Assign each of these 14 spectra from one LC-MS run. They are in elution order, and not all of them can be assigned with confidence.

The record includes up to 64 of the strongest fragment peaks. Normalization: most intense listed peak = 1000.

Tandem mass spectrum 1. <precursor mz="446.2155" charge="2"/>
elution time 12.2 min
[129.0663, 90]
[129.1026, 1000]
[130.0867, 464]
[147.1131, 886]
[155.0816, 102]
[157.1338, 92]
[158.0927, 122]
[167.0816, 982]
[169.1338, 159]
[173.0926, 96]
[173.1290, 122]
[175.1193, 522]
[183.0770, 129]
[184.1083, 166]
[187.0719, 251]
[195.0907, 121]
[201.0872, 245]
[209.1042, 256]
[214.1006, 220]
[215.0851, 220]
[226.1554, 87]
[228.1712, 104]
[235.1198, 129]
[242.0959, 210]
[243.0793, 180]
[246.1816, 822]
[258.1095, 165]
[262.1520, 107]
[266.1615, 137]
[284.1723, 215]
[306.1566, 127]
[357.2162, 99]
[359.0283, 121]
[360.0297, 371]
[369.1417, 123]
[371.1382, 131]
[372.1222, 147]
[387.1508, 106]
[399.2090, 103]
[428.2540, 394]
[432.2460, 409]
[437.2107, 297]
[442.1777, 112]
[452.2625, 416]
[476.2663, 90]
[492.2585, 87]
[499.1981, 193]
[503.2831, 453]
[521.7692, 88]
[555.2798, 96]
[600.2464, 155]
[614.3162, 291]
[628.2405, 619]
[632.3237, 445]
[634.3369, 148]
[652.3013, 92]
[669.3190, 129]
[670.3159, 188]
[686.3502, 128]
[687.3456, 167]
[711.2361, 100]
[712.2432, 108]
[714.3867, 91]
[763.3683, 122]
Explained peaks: 147.1131 -> y1 +K, 246.1816 -> y2 +V, 432.2460 -> y4 +GE, 503.2831 -> y5 +A, 632.3237 -> y6 +E, 763.3683 -> y7 +M, 129.1026 -> y1-H2O, 130.0867 -> y1-NH3, 228.1712 -> y2-H2O, 357.2162 -> y3-H2O, 614.3162 -> y6-H2O, 242.0959 -> b2-H2O, 243.0793 -> b2-NH3, 371.1382 -> b3-H2O, 372.1222 -> b3-NH3, 442.1777 -> b4-H2O, 499.1981 -> b5-H2O, 628.2405 -> b6-H2O, 437.2107 -> precursor-H2O²⁺, 258.1095 -> int. EAG, 387.1508 -> int. EAGE
Suggested sequence: QMEAGEVK
Match confidence: confident
Elemental formula: C36H62N10O14S; Calculated mass: 890.4168 Da; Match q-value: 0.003

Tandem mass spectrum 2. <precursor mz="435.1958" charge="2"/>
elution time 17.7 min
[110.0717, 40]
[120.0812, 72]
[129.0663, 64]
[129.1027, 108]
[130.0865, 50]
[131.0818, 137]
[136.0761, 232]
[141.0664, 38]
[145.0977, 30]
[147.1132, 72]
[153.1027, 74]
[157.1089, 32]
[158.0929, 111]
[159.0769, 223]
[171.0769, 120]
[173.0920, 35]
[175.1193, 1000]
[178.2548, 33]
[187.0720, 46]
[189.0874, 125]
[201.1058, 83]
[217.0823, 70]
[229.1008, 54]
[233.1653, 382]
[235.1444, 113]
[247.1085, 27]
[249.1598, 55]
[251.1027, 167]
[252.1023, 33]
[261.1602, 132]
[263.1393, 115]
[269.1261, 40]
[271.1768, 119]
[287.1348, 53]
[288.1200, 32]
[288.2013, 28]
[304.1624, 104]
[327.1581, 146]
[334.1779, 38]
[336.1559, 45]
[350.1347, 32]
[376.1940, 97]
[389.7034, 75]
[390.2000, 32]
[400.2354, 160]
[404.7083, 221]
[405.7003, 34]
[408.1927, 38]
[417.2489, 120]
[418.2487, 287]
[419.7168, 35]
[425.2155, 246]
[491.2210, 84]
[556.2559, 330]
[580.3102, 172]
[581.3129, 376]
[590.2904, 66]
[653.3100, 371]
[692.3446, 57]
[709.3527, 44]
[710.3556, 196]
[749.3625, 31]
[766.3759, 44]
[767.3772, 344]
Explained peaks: 175.1193 -> y1 +R, 425.2155 -> y3 +YS, 556.2559 -> y4 +M, 653.3100 -> y5 +P, 327.1581 -> y5²⁺, 217.0823 -> b2 +TD, 157.1089 -> y1-H2O, 158.0929 -> y1-NH3, 408.1927 -> y3-NH3, 189.0874 -> a2, 136.0761 -> immonium Y
Suggested sequence: TDPMYSR
Match confidence: tentative
Probable second peptide in the scan: TGEYIER (2+), giving 159.0769 -> b2, 288.1200 -> b3, 304.1624 -> y2, 417.2489 -> y3, 580.3102 -> y4, 709.3527 -> y5, 766.3759 -> y6

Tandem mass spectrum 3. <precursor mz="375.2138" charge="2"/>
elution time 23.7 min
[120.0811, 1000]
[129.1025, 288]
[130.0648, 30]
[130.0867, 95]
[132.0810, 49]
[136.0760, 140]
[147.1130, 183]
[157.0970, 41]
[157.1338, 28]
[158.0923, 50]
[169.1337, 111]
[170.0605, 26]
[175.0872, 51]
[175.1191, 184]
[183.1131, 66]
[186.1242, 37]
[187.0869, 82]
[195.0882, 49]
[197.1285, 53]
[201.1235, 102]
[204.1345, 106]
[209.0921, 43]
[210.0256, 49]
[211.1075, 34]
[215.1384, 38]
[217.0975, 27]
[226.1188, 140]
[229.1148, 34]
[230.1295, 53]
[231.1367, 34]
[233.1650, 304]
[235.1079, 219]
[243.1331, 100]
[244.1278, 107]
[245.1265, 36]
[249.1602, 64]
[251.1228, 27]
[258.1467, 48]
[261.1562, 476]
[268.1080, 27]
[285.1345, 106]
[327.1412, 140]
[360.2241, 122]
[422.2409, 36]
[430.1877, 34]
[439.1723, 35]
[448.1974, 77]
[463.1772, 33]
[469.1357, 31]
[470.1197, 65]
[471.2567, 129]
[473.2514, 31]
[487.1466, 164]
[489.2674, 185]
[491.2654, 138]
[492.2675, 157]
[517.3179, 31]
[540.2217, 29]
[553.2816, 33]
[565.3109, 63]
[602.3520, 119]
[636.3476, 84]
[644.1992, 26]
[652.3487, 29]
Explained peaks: 147.1130 -> y1 +K, 204.1345 -> y2 +G, 489.2674 -> y5 +TPS, 602.3520 -> y6 +L, 129.1025 -> y1-H2O, 130.0867 -> y1-NH3, 186.1242 -> y2-H2O, 471.2567 -> y5-H2O, 233.1650 -> a2, 120.0811 -> immonium F
Suggested sequence: FLTPSGK
Match confidence: tentative

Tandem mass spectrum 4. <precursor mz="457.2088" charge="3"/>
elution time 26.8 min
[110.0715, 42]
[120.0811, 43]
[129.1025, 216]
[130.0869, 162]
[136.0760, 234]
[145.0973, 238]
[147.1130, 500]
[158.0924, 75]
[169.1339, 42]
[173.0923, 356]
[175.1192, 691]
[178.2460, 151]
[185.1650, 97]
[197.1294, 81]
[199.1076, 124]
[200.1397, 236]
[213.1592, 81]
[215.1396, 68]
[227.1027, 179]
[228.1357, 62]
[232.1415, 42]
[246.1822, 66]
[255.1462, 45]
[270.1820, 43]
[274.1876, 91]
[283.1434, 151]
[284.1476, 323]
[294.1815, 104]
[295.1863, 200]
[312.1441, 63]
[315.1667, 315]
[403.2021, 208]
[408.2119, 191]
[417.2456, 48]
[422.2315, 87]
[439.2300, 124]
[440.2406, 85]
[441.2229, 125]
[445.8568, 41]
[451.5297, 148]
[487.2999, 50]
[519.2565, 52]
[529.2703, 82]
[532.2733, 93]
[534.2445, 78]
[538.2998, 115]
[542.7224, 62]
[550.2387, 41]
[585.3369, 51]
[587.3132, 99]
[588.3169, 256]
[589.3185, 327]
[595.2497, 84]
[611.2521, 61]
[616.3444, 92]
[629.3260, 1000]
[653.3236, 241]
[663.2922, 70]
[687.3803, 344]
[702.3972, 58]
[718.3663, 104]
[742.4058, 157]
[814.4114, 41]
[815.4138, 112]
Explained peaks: no ion series assigned
Suggested sequence: unidentified

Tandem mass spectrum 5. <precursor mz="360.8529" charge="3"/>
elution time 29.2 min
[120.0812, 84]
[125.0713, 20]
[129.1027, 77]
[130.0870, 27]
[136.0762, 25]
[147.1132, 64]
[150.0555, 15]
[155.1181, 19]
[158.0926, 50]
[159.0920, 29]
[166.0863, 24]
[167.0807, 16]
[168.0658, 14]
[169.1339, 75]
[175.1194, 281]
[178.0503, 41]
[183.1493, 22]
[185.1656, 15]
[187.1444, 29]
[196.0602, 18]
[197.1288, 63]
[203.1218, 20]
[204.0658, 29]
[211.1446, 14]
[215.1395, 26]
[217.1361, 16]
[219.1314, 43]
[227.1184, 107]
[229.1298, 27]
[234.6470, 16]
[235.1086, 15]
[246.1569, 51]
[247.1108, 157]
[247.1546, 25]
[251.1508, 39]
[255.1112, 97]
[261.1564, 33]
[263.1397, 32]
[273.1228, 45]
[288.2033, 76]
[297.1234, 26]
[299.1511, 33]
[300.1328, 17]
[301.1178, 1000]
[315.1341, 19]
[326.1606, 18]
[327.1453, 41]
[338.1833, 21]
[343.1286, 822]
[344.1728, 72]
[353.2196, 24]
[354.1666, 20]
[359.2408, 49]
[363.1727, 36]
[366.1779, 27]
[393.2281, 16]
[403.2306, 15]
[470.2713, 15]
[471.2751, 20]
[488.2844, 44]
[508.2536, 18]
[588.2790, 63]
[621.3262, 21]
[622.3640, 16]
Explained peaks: 175.1194 -> y1 +R, 338.1833 -> y2 +Y, 588.2790 -> y4 +SY, 363.1727 -> y5²⁺ +H, 158.0926 -> y1-NH3, 354.1666 -> y5-H2O²⁺, 215.1395 -> a2, 136.0762 -> immonium Y
Suggested sequence: ELIHSYYR
Match confidence: tentative

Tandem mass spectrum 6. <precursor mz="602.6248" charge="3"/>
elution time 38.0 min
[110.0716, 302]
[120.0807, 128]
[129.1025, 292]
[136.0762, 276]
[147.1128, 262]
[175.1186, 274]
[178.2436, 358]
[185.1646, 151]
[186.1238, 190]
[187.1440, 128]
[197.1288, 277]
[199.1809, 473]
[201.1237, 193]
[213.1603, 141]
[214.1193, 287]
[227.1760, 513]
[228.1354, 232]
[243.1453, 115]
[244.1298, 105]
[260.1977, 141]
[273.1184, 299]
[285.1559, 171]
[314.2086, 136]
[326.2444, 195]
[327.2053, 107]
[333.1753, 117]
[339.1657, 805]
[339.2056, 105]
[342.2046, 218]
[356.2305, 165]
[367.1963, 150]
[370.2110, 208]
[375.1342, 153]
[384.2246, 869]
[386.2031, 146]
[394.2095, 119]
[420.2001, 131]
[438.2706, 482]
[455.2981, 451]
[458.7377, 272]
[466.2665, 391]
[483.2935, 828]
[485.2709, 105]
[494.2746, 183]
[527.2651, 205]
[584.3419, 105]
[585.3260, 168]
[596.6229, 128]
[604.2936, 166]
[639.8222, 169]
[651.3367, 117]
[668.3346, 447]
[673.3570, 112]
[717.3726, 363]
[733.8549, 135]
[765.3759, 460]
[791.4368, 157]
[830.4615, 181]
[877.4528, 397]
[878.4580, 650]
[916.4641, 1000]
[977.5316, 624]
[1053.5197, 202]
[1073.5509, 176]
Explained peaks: no ion series assigned
Suggested sequence: no reliable match
Seems to contain ions of: MDQILEQEAK (2+), giving 147.1128 -> y1, 375.1342 -> b3, 604.2936 -> y5, 717.3726 -> y6, 830.4615 -> y7, 1073.5509 -> y9

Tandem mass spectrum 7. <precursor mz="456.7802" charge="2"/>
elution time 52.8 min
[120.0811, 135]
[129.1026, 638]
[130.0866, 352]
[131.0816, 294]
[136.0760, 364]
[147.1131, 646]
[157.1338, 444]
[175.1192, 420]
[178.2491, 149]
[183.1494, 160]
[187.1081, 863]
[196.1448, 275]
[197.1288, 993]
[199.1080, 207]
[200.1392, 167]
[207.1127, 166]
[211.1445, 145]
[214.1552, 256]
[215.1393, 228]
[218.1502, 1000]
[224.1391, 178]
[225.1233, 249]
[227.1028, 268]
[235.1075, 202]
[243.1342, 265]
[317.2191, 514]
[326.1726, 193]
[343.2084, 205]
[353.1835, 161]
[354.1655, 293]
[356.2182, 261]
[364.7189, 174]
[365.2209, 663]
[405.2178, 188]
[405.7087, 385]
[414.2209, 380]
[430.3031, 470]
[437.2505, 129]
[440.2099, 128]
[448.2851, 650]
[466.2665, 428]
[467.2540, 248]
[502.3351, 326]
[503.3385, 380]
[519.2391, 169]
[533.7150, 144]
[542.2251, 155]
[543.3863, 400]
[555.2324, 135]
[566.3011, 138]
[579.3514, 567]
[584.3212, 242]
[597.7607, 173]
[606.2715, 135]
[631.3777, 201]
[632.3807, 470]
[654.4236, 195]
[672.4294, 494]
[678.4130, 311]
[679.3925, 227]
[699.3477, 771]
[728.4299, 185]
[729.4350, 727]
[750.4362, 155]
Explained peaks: 175.1192 -> y1 +R, 502.3351 -> y4 +ITI, 631.3777 -> y5 +E, 728.4299 -> y6 +P, 364.7189 -> y6²⁺, 157.1338 -> a2
Suggested sequence: AIPEITIR
Match confidence: leaning
Probable second peptide in the scan: QLELLVAK (2+), giving 147.1131 -> y1, 218.1502 -> y2, 317.2191 -> y3, 430.3031 -> y4, 543.3863 -> y5, 672.4294 -> y6

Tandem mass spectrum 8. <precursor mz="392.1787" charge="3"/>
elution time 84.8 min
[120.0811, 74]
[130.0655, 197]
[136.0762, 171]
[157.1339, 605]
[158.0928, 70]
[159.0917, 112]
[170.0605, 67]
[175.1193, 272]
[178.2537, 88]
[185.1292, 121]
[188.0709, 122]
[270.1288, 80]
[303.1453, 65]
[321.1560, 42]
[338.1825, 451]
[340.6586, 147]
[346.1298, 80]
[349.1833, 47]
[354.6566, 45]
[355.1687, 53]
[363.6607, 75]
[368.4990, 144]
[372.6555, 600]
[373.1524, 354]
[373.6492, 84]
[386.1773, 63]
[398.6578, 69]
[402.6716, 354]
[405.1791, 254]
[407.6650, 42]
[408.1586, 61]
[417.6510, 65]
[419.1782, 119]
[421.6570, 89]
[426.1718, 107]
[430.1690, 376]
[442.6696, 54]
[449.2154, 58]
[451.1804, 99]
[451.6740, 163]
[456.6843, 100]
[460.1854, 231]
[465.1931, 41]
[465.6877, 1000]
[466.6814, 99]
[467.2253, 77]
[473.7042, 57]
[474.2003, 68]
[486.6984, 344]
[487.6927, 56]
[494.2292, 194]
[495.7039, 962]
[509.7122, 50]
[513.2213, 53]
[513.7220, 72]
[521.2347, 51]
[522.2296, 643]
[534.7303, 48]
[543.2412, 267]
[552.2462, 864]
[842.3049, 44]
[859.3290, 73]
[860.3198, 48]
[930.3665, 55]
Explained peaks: no ion series assigned
Suggested sequence: none found

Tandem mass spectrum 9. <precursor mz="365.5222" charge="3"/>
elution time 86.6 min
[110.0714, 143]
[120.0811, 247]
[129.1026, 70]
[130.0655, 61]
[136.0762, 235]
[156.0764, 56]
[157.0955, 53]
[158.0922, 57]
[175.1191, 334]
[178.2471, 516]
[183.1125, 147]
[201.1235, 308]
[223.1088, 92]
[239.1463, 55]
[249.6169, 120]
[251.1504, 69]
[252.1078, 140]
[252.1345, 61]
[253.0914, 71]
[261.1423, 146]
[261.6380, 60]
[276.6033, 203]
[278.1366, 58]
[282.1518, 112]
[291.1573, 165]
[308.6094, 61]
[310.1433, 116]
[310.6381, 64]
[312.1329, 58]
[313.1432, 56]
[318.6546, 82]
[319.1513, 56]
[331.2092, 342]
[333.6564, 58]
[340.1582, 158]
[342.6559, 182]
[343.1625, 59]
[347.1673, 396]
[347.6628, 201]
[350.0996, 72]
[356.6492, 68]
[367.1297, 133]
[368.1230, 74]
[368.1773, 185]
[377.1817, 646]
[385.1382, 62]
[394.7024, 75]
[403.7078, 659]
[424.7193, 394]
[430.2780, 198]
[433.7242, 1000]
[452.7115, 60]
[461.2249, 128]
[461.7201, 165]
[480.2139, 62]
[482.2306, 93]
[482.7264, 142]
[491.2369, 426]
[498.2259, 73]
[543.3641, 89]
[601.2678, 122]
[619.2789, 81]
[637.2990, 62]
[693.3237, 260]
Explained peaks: no ion series assigned
Suggested sequence: no peptide assigned

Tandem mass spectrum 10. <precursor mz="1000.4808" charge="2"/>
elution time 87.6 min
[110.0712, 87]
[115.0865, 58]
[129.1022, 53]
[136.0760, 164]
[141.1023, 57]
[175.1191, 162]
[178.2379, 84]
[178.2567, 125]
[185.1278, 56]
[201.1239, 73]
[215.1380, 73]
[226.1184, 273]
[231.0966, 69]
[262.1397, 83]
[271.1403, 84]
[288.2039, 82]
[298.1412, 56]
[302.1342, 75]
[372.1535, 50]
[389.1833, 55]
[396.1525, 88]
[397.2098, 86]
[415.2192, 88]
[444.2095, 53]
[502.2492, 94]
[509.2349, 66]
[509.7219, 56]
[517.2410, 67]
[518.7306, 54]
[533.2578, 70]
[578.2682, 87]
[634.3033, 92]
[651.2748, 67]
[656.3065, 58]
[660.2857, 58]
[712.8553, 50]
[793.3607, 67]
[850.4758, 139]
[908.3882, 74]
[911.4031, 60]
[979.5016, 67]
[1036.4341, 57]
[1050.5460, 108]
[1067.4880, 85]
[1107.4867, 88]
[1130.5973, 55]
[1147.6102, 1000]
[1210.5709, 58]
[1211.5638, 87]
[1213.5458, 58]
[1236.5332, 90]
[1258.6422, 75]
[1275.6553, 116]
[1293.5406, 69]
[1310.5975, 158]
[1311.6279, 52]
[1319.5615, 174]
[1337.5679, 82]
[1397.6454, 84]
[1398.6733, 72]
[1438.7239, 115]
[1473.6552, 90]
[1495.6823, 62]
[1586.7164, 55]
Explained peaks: no ion series assigned
Suggested sequence: no reliable match

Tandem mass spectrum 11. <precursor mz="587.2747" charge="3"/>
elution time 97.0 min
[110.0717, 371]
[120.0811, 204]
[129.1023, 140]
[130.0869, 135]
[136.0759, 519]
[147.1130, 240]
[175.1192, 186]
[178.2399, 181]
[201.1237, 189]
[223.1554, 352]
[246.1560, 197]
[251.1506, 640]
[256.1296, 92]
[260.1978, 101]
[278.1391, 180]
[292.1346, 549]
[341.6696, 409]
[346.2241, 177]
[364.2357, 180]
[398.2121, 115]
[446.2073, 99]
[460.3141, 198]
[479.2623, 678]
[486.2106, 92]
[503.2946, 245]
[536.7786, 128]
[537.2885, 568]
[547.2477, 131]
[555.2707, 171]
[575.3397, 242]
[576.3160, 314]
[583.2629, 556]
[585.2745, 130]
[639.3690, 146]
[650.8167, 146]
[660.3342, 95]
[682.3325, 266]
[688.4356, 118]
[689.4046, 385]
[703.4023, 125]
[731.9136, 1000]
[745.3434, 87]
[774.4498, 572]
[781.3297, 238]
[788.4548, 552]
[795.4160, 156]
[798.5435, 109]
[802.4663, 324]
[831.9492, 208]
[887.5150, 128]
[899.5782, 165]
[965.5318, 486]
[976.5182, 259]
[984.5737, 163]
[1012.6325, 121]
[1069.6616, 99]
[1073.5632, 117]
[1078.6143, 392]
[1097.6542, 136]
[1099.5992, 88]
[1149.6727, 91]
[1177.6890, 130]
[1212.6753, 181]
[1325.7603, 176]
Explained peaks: no ion series assigned
Suggested sequence: no peptide assigned

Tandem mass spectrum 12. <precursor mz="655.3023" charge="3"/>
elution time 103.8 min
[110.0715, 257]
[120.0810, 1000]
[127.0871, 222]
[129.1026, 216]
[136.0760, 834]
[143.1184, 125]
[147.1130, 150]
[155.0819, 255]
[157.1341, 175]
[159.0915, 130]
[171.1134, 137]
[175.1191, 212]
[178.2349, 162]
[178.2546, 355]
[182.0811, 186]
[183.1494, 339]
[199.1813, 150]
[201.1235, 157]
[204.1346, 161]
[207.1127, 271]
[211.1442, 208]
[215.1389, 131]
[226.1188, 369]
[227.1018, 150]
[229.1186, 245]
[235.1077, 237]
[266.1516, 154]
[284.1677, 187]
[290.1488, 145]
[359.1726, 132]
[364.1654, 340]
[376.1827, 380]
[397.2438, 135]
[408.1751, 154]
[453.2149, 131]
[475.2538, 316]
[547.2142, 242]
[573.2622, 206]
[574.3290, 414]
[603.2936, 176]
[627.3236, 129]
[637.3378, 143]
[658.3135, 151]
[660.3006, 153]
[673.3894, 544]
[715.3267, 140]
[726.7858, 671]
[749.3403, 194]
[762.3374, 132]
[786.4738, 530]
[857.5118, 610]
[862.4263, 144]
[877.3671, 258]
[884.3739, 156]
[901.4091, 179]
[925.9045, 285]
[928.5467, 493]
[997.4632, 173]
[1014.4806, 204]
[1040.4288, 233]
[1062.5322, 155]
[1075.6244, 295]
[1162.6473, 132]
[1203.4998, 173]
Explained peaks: no ion series assigned
Suggested sequence: none found
Seems to contain ions of: FSFAALVVVGDGK (2+), giving 147.1130 -> y1, 204.1346 -> y2, 235.1077 -> b2, 376.1827 -> y4, 453.2149 -> b4, 475.2538 -> y5, 637.3378 -> b6, 673.3894 -> y7, 786.4738 -> y8, 857.5118 -> y9, 928.5467 -> y10, 1162.6473 -> y12

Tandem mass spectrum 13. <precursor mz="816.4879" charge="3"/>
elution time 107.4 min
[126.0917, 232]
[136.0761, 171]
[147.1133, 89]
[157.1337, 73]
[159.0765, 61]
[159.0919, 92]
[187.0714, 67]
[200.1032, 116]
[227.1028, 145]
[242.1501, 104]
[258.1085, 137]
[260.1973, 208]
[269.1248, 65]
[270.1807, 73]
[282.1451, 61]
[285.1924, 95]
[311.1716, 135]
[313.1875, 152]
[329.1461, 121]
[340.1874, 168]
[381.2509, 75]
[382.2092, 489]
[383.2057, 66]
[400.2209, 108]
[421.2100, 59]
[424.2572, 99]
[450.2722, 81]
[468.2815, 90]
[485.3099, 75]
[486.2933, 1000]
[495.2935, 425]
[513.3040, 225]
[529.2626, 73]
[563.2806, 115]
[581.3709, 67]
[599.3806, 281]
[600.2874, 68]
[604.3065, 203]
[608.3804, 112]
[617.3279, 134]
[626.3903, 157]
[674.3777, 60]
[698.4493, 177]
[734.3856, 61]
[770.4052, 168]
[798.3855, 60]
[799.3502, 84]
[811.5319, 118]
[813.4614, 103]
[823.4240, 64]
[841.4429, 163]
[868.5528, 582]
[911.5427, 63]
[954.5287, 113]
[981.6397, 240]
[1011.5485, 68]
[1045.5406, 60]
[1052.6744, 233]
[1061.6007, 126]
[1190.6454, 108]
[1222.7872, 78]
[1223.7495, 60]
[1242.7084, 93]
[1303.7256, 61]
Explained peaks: no ion series assigned
Suggested sequence: no confident match
Seems to contain ions of: DAAALEGENLAALVFK (2+), giving 147.1133 -> y1, 187.0714 -> b2, 258.1085 -> b3, 329.1461 -> b4, 1061.6007 -> y10, 1190.6454 -> y11, 1303.7256 -> y12

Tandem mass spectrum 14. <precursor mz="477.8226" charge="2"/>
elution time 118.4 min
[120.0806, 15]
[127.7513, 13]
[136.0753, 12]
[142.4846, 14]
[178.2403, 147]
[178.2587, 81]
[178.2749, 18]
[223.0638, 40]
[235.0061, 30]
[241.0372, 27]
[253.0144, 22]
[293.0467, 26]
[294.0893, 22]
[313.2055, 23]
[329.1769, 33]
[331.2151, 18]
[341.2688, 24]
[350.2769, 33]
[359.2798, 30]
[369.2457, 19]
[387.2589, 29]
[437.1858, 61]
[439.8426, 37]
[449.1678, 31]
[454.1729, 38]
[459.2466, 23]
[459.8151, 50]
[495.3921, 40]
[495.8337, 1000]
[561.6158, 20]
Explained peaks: no ion series assigned
Suggested sequence: no reliable match

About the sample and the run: Organism(s): Moorella thermoacetica ATCC 39073. Recorded for this sample: strain: ATCC 39073. Proteolysis was carried out with trypsin. MS2 spectra: HCD, acquired on Orbitrap Fusion Lumos.